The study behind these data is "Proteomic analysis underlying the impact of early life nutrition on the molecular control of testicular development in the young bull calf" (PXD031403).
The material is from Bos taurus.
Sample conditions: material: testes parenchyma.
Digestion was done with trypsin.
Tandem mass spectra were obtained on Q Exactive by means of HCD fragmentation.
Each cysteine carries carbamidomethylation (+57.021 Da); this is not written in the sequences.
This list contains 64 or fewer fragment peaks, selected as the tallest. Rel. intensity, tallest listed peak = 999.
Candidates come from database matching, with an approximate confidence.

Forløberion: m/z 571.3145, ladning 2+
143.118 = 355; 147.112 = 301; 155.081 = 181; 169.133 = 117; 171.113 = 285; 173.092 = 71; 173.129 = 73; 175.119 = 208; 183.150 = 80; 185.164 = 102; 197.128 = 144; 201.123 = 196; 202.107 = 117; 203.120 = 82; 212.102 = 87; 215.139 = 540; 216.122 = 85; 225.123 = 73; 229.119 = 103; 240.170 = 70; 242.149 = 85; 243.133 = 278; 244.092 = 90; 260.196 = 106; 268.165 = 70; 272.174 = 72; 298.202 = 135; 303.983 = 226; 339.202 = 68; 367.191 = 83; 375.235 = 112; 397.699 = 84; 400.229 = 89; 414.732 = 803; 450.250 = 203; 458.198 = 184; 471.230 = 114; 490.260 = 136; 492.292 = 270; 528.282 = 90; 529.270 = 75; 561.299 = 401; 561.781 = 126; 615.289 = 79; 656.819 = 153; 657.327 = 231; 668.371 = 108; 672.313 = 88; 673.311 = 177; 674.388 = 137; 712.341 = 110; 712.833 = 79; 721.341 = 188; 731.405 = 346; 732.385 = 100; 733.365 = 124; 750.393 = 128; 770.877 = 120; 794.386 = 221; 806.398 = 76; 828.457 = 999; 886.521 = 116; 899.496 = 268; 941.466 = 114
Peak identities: 175.119 [y1 +R], 375.235 [y3 +SL], 490.260 [y4 +D], 561.299 [y5 +A], 674.388 [y6 +I], 731.405 [y7 +G], 828.457 [y8 +P], 414.732 [y8²⁺], 899.496 [y9 +A], 450.250 [y9²⁺], 243.133 [b2 +EI], 225.123 [b2-H2O], 215.139 [a2], 143.118 [int. GI-CO], 155.081 [int. PG], 171.113 [int. GI], 173.129 [int. SL-CO], 201.123 [int. SL], 242.149 [int. GIA], 268.165 [int. PGI], 339.202 [int. IAPG]
Peptide: EIAPGIADSLR (confidence 0.99)
PTMs: none | Theoretical neutral mass: 1140.6139 Da | Matched intensity: 52% | Bonds covered: 8 of 10 | Species: Bos taurus | Residues whose order the peaks leave open: E1-I2, S9-L10